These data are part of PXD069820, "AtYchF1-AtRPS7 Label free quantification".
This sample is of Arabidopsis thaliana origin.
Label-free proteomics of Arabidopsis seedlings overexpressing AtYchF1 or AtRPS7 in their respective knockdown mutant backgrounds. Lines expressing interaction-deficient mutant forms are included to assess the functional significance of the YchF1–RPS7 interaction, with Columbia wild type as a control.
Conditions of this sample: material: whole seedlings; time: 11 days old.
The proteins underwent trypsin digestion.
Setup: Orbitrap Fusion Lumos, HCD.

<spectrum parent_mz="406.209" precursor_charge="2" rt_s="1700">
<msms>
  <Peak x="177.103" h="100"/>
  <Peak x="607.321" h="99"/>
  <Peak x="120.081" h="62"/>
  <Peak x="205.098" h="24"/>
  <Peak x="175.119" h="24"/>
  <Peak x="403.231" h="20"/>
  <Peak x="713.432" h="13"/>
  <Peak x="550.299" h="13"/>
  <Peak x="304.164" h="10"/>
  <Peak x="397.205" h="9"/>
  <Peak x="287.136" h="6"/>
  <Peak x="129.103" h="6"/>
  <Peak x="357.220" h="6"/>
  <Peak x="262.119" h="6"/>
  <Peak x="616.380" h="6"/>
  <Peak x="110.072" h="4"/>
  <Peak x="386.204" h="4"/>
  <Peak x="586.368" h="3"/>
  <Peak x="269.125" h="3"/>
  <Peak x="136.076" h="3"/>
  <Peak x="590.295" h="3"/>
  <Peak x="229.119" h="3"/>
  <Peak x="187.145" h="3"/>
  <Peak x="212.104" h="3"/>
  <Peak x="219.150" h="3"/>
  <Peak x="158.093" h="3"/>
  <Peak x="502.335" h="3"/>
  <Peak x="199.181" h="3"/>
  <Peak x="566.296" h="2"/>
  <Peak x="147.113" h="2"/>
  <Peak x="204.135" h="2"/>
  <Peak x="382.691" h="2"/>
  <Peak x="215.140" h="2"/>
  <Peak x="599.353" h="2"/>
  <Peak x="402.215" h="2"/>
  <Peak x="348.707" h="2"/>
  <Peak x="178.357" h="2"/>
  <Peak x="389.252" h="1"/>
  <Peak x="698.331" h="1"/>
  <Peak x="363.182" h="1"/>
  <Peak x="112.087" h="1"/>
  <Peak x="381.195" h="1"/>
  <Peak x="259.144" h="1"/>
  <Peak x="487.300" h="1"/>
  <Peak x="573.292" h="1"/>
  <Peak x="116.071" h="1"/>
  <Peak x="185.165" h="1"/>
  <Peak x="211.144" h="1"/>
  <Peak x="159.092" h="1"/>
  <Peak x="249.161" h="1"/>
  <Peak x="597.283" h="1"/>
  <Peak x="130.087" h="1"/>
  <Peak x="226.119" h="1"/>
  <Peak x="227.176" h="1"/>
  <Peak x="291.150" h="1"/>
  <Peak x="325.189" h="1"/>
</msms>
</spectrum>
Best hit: GFGFVER
Conf.: 99%
Bonds covered: 5 of 6
Neutral mass: 810.403 Da
Order taken from the database: G1-F2
Fragment assignments: y1 = 175.119; y2 = 304.164; y3 = 403.231; y4 = 550.299; y5 = 607.321; b2 = 205.098; b3 = 262.119; y1-NH3 = 158.093; y2-NH3 = 287.136; y3-NH3 = 386.204; y5-NH3 = 590.295; a2 = 177.103; parent-H2O^2 = 397.205; internal VE = 229.119; imm. R-NH3 = 112.087; imm. F = 120.081